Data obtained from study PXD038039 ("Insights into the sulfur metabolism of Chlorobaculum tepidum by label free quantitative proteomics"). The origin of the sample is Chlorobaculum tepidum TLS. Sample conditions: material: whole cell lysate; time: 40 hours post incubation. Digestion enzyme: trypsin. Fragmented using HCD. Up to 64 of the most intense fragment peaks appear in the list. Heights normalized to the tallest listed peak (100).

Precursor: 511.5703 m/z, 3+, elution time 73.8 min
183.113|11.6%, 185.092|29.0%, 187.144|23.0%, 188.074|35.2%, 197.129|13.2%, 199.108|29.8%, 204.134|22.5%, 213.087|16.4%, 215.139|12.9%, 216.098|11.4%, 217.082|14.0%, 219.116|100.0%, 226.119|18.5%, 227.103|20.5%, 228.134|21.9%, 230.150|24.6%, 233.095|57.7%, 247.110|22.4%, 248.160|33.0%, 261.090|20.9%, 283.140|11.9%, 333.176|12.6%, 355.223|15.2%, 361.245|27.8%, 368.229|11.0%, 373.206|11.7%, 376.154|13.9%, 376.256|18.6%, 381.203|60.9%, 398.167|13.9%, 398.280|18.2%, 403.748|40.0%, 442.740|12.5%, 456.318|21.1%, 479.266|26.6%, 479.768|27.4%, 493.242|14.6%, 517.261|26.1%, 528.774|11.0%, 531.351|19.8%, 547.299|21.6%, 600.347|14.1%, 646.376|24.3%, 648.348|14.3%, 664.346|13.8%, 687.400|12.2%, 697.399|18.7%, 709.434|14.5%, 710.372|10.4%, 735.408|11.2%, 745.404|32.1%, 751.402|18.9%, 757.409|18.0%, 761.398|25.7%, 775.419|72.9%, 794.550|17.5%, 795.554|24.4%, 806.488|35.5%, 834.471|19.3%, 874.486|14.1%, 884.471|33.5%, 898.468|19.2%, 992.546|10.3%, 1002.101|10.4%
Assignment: METDGTFDM(ox)ITKK
Posterior probability: 0.90
Modified residues: oxidation on M9
Formula: C64H105N15O24S2
Precursor mass error: -0.5 ppm
Explained intensity: 13%
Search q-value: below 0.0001
Species: Chlorobaculum tepidum
Measured neutral mass: 1531.689 Da
Order not fixed by the main ion series: M1-E2, T3-D4, G5-T6, D8-I10, T11-K13
Fragment assignments: a2 (233.095); b2 (261.090); y7-CH4SO (834.471); y7 (898.468); y6 (751.402); y3 (376.256); y6-CH4SO (687.400); y9++ (528.774); y9-CH4SO (992.546)